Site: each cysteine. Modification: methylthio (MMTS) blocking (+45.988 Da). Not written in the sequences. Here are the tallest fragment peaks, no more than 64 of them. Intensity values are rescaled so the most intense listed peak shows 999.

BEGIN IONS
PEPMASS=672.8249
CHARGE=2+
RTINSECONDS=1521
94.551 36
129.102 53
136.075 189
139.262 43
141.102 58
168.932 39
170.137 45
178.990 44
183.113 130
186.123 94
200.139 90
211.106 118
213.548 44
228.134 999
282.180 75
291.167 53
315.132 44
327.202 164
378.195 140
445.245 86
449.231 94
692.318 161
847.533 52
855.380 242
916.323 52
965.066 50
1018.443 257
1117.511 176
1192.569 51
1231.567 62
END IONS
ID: INVYYNEASGSK
Confidence in the match: 0.99
Molecular formula: C59H89N15O21
Bond coverage: 8 of 11
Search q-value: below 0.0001
Measured neutral mass: 1343.635 Da
Stretches of unproven order: N6-E7, G10-K12
Peaks accounted for: y3 291.17 | y4 378.20 | y5 449.23 | y7 692.32 | y8 855.38 | y9 1018.44 | y10 1117.51 | y11 1231.57 | b2 228.13 | b3 327.20 | y1-H2O 129.10 | b2-NH3 211.11 | a2 200.14 | Y immonium 136.08

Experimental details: Sample from Diaphorina citri. Digestion protease: trypsin. The data come from Q Exactive.